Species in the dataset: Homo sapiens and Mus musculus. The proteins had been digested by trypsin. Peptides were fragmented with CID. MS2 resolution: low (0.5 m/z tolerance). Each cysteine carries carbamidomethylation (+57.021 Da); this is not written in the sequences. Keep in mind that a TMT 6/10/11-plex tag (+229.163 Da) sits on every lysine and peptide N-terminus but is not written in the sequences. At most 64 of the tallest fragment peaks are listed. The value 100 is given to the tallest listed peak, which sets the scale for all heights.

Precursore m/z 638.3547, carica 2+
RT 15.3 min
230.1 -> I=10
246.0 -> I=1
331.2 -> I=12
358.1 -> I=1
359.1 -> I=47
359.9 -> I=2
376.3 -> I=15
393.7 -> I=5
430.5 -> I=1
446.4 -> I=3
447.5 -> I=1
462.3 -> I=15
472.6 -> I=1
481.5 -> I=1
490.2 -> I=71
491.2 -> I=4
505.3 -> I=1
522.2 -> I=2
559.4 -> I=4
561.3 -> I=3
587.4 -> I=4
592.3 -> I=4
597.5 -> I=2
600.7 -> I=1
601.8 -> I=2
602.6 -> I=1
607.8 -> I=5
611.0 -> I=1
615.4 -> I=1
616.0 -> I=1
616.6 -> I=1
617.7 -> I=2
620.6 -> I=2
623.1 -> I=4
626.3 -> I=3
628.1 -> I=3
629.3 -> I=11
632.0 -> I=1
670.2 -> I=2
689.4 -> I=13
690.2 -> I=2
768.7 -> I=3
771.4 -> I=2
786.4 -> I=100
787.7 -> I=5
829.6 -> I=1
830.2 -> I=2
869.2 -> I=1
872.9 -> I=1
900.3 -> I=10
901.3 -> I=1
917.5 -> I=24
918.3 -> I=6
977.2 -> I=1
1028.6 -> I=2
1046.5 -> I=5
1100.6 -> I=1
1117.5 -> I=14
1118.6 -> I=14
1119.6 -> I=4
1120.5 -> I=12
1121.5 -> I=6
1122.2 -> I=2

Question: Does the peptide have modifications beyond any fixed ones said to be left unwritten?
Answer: None.

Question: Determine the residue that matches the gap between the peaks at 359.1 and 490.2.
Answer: The spacing of 131.1 matches methionine (M), whose residue mass is 131.0.

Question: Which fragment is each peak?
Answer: 331.2 (a1), 359.1 (b1), 376.3 (y1), 393.7 (y5 2+), 462.3 (a2), 490.2 (b2), 491.2 (b2 isotope), 559.4 (a3), 587.4 (b3), 592.3 (y3), 629.3 (precursor-H2O 2+), 689.4 (y4), 786.4 (y5), 900.3 (b6), 901.3 (b6 isotope), 917.5 (y6), 918.3 (y6 isotope)

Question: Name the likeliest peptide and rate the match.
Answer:
#1 EMPPSEK - 99%

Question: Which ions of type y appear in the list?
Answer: y1, y3, y4, y5 and y6.